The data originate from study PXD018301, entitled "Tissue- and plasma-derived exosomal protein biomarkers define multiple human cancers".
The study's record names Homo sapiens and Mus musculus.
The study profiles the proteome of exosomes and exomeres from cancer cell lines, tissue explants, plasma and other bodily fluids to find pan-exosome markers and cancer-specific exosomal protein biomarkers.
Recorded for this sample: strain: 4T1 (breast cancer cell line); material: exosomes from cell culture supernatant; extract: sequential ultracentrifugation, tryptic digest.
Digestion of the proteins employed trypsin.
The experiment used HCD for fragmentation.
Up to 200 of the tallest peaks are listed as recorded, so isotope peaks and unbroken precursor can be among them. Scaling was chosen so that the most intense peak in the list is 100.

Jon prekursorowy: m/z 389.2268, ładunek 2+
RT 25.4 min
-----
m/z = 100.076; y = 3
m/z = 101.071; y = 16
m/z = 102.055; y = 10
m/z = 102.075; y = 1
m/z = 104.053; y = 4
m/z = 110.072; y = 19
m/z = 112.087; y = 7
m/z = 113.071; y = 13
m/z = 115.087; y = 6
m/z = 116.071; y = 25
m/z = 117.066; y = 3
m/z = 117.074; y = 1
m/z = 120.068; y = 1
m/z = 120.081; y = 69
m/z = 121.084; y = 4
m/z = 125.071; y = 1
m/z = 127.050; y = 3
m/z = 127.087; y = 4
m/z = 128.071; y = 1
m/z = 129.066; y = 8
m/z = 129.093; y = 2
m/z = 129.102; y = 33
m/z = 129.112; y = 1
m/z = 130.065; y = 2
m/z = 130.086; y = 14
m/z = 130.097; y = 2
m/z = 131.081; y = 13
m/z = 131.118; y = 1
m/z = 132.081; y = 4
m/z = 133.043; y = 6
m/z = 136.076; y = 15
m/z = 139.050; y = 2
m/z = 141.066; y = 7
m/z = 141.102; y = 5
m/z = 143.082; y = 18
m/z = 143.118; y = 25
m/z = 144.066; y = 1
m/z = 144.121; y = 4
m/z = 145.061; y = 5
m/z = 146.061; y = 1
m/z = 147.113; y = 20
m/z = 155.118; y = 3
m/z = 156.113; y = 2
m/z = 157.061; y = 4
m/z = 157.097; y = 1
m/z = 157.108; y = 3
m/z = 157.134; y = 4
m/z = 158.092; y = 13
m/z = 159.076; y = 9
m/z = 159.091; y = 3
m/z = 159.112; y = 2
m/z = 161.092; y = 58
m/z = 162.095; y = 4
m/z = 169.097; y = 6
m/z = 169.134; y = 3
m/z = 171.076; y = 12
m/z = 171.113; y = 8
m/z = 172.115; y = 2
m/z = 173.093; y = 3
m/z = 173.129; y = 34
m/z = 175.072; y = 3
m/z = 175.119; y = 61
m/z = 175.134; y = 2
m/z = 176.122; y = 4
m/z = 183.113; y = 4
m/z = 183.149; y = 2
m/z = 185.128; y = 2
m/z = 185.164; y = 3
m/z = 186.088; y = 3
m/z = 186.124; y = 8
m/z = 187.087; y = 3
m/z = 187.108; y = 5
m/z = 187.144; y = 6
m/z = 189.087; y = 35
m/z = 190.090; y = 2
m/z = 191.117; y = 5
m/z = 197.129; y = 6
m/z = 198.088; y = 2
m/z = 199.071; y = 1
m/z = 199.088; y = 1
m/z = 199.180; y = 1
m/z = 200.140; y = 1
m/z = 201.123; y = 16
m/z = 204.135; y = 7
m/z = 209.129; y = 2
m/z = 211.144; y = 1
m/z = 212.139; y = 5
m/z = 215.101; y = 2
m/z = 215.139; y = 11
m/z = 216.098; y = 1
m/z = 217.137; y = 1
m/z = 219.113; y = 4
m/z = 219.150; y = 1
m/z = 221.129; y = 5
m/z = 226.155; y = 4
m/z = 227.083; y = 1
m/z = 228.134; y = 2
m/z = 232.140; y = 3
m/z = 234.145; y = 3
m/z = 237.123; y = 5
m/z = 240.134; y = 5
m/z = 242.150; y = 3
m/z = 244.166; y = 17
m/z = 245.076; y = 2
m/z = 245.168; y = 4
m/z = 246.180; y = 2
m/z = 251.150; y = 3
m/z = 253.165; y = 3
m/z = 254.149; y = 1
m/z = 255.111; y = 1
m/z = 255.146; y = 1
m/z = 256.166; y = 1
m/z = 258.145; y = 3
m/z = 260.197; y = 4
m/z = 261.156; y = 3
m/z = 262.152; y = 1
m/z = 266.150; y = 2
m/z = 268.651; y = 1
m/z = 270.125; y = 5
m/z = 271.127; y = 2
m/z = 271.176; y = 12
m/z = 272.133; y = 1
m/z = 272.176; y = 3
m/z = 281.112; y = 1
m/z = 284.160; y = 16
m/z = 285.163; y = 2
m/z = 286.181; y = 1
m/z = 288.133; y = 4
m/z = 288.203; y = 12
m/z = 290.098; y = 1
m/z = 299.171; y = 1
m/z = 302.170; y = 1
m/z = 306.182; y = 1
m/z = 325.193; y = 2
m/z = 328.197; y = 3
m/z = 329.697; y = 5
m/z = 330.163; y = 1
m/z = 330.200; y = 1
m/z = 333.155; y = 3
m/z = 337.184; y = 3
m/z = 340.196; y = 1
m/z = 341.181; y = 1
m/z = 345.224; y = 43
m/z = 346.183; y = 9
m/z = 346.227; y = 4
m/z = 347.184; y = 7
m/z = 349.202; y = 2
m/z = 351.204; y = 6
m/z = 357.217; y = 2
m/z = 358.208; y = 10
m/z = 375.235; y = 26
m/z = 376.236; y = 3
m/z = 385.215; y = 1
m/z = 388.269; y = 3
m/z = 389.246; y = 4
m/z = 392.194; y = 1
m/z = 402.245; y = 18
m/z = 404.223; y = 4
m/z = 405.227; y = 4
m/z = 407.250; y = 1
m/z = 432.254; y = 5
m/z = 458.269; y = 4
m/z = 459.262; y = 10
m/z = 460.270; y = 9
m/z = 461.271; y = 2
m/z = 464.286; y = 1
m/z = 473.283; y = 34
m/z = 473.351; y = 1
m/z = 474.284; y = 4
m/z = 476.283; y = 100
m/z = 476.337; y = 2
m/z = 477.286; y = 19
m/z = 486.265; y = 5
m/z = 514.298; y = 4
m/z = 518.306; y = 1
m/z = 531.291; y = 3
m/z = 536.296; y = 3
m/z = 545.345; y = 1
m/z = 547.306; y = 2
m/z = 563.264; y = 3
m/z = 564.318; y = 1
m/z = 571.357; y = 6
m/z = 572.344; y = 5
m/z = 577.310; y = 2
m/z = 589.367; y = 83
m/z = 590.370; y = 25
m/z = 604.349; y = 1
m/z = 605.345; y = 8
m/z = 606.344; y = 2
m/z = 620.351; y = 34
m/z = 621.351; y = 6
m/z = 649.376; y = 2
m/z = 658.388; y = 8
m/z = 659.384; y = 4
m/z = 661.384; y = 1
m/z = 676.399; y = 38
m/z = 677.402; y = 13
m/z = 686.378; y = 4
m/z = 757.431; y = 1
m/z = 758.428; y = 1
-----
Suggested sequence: TSLTSLR
Assignment confidence: 0.99
Alternatives: nothing close
Modified residues: none; Precursor error: -0.2 ppm; Share of listed intensity explained: 38%; Bond coverage: 6 of 6; Organism: Mus musculus; Measured neutral mass: 776.439 Da
Fragment ions: [(112.087, "imm. R-NH3"), (129.112, "imm. R"), (157.108, "y1-H2O"), (158.092, "y1-NH3"), (161.092, "a2"), (162.095, "a2 isotope"), (171.076, "b2-H2O"), (175.119, "y1"), (176.122, "y1 isotope"), (189.087, "b2"), (190.090, "b2 isotope"), (271.176, "y2-NH3"), (284.160, "b3-H2O"), (285.163, "b3-H2O isotope"), (286.181, "y5-H2O^2+"), (288.203, "y2"), (302.170, "b3"), (329.697, "y6-H2O^2+"), (330.200, "y6-H2O^2+ isotope"), (358.208, "y3-NH3"), (375.235, "y3"), (376.236, "y3 isotope"), (458.269, "y4-H2O"), (476.283, "y4"), (477.286, "y4 isotope"), (571.357, "y5-H2O"), (572.344, "y5-NH3"), (589.367, "y5"), (590.370, "y5 isotope"), (658.388, "y6-H2O"), (676.399, "y6"), (677.402, "y6 isotope")]